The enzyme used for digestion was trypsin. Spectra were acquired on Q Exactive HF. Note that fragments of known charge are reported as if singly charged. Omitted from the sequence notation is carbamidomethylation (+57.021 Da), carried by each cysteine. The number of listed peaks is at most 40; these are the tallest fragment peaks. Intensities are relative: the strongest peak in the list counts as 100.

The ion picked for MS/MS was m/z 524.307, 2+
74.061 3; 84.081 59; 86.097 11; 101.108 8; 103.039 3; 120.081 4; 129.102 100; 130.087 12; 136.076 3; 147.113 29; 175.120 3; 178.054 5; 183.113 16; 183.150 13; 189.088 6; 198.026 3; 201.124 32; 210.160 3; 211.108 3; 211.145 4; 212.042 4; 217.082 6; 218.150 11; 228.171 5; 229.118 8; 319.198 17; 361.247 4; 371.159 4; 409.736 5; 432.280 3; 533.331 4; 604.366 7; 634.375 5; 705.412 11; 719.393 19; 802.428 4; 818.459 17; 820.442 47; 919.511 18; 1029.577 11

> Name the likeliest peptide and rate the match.
KVDATTITAK (near certain)

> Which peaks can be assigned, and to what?
y1 (147.113) | y2 (218.150) | y3 (319.198) | y4 (432.280) | y5 (533.331) | y6 (634.375) | y7 (705.412) | y8 (820.442) | y9 (919.511) | b2 (228.171) | y1-H2O (129.102) | y1-NH3 (130.087) | y2-NH3 (201.124) | y8-H2O (802.428) | b2-H2O (210.160) | b2-NH3 (211.145) | a1 (101.108) | immonium T (74.061) | immonium K-NH3 (84.081) | immonium L/I (86.097)

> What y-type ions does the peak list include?
y1, y2, y3, y4, y5, y6, y7, y8 and y9.

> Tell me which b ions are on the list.
b2.

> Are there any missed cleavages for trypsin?
1, namely after K1.